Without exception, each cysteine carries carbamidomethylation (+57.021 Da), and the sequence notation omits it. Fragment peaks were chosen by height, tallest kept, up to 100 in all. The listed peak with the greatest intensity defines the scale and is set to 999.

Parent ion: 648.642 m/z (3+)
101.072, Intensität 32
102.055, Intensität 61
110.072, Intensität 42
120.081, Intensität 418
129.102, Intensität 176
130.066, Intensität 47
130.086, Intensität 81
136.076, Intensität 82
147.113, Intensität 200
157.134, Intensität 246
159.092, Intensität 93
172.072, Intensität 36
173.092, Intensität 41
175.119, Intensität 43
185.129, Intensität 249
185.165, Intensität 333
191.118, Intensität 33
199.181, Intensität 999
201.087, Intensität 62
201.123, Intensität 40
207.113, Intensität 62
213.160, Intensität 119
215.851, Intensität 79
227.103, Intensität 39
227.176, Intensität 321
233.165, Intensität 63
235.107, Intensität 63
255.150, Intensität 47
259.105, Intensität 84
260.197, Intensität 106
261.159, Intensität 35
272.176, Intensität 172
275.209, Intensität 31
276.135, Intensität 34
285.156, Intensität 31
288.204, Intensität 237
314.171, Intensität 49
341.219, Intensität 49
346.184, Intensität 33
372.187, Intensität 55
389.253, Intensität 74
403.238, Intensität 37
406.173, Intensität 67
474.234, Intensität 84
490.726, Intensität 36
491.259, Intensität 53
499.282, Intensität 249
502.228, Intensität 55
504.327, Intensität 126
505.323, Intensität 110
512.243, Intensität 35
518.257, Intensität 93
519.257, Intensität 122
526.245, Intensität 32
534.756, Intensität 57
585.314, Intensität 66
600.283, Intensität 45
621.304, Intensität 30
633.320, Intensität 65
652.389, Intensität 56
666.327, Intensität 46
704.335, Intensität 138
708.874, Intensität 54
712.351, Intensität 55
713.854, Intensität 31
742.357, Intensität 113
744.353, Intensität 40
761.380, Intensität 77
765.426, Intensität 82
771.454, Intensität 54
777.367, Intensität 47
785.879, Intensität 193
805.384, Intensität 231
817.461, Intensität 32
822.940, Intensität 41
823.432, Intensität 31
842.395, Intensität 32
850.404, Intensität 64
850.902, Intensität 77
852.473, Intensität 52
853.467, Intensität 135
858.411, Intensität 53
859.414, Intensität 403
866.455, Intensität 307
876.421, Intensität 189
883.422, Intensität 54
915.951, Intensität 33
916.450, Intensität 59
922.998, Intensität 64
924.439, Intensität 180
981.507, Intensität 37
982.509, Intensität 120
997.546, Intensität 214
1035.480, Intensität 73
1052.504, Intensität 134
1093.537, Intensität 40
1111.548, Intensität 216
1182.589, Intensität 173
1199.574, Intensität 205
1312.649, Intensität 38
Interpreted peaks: [(175.119, "y1 +R"), (288.204, "y2 +L"), (518.257, "y4 +DD"), (704.335, "y5 +W"), (805.384, "y6 +T"), (876.421, "y7 +A"), (474.234, "y8 2+ +A"), (276.135, "b3 +FAG"), (712.351, "b6 +HWL"), (883.422, "b8 +GN"), (534.756, "b10 2+ +NA"), (858.411, "y7-H2O"), (490.726, "b9-NH3 2+"), (526.245, "b10-NH3 2+"), (191.118, "a2"), (110.072, "immonium H"), (120.081, "immonium F"), (159.092, "immonium W")]
Best match: FAGHWLGNNAATWDDLR (0.99)
PTMs: none
Elemental formula: C88H122N26O25
Backbone bonds with an ion: 10 of 16
From protein: Sucrase-isomaltase, intestinal (Mgam2-ps, A0A571BDS5)
Residues: 572-588
Taxon: Mus musculus
Precursor neutral mass: 1942.904 Da
Stretches of unproven order: F1-G3, H4-L6, G7-N8
Likely also present: IIFSGNLFQYQEDNKK (3+), giving y1 147.113, b2 227.176, y2 275.209, y3 389.253, y5 633.320, y6 761.380, y7 924.439, y8 1052.504, y9 1199.574, y10 1312.649

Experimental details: organism=Mus musculus. Recorded for this sample: genotype: wild type; health: healthy. enzyme=trypsin. Precursors were fragmented using HCD; instrument: Q Exactive HF-X.